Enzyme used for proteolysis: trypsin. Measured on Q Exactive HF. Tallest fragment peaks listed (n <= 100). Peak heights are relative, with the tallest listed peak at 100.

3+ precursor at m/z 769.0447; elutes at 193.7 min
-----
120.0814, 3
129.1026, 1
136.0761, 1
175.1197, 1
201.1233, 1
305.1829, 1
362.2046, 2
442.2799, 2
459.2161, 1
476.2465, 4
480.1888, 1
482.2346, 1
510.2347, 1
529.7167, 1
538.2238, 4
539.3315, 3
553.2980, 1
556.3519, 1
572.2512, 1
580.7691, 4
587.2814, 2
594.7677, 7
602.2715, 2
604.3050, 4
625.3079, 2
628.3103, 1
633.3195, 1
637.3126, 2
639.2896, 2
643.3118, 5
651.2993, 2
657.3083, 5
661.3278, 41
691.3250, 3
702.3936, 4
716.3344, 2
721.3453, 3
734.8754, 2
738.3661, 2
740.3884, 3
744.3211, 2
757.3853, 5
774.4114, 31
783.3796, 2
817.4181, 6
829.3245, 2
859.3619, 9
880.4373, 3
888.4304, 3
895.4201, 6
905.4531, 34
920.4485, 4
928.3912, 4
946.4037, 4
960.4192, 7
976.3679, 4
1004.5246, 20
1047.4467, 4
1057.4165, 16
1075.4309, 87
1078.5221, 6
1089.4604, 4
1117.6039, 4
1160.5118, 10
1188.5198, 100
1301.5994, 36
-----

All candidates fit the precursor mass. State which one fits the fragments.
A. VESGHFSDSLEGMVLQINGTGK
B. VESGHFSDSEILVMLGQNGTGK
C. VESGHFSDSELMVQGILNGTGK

VESGHFSDSEILVMLGQNGTGK, labeled B.

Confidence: 0.99
Labelled peaks:
120.0814 → F immonium
129.1026 → y1-H2O
201.1233 → a2
305.1829 → y3
362.2046 → y4
459.2161 → y5-NH3
476.2465 → y5
482.2346 → a5
510.2347 → b5
538.2238 → b10++
587.2814 → y6-NH3
594.7677 → b11++
604.3050 → y6
639.2896 → b6-H2O
643.3118 → y7-H2O
651.2993 → b12++
657.3083 → b6
661.3278 → y7
716.3344 → a7
744.3211 → b7
757.3853 → y8-NH3
774.4114 → y8
859.3619 → b8
888.4304 → y9-NH3
905.4531 → y9
928.3912 → b9-H2O
946.4037 → b9
1004.5246 → y10
1047.4467 → a10
1057.4165 → b10-H2O
1075.4309 → b10
1117.6039 → y11
1188.5198 → b11
1301.5994 → b12